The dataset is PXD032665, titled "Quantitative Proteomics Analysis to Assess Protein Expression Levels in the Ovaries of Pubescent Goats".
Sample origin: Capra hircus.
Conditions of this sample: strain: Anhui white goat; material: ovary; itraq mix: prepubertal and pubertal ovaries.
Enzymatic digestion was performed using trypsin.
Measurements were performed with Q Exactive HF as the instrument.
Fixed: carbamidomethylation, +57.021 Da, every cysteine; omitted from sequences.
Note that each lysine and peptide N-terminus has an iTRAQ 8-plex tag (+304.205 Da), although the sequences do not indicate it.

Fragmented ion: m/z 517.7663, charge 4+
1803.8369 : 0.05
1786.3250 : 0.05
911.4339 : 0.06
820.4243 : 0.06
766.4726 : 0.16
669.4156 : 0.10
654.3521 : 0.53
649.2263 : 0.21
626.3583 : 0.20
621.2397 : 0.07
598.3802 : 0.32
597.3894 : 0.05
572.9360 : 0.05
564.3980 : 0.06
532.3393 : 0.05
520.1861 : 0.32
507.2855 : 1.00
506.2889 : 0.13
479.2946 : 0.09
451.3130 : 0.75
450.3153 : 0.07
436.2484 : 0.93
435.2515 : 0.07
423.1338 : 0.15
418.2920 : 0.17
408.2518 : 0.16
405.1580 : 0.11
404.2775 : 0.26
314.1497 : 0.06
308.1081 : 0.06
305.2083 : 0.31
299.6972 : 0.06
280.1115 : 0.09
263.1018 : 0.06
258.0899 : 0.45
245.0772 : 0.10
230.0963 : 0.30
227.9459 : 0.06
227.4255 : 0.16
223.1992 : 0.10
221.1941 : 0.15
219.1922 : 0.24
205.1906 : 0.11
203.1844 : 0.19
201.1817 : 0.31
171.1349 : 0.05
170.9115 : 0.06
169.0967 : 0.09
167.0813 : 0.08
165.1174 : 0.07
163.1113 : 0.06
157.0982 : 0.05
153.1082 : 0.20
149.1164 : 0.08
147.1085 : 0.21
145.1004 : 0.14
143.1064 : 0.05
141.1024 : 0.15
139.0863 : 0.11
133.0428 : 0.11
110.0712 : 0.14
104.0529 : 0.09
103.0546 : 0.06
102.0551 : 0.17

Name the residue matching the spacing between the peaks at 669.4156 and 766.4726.
The separation is 97.0570, consistent with proline (P) at residue mass 97.0528.

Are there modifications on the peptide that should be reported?
The answer is no.

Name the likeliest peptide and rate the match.
MAFPCFDEPAFK
ID confidence: 99%

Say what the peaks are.
451.3130 -> y1, 598.3802 -> y2, 299.6972 -> y2^2, 669.4156 -> y3, 766.4726 -> y4, 436.2484 -> b1, 507.2855 -> b2, 654.3521 -> b3, 911.4339 -> b5, 408.2518 -> a1, 479.2946 -> a2, 626.3583 -> a3, 141.1024 -> internal PA-CO, 169.0967 -> internal PA, 258.0899 -> internal PC, 263.1018 -> internal FD, 405.1580 -> internal FPC, 649.2263 -> internal PCFDE, 102.0551 -> E immonium, 104.0529 -> M immonium, 133.0428 -> C(cam) immonium, 305.2083 -> tag ion